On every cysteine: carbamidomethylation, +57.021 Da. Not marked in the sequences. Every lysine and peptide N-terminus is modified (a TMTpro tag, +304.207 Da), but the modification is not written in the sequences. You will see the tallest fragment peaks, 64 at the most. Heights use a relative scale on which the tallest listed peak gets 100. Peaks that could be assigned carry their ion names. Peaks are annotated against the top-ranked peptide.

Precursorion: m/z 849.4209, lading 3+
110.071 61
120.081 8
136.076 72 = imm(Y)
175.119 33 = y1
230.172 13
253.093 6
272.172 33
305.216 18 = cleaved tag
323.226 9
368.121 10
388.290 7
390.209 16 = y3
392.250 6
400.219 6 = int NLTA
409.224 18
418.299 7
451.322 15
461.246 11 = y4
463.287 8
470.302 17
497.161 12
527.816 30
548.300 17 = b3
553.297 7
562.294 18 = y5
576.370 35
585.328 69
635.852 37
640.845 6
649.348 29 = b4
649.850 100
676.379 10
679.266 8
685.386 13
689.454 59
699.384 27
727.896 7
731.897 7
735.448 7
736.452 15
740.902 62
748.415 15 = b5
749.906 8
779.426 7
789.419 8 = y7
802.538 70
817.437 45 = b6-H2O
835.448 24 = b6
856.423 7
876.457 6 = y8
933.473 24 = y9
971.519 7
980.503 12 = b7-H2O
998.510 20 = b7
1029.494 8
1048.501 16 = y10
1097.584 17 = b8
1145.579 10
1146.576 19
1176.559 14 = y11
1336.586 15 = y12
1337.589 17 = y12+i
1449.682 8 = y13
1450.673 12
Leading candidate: AGDTVSYVICQDGSNLTASQR
Confidence: confident
Explained intensity: 34%
Bond coverage: 16 of 20
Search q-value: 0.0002
From protein: DNA polymerase alpha catalytic subunit (POLA1, P09884)
Neutral mass: 2545.241 Da
Order not shown by the fragments: A1-D3, N15-L16, S19-Q20

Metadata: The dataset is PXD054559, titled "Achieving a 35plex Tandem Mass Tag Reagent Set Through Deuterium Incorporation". The sample under study is from Homo sapiens. Sample conditions: material: cells. Protease used: trypsin. The method of fragmentation was HCD.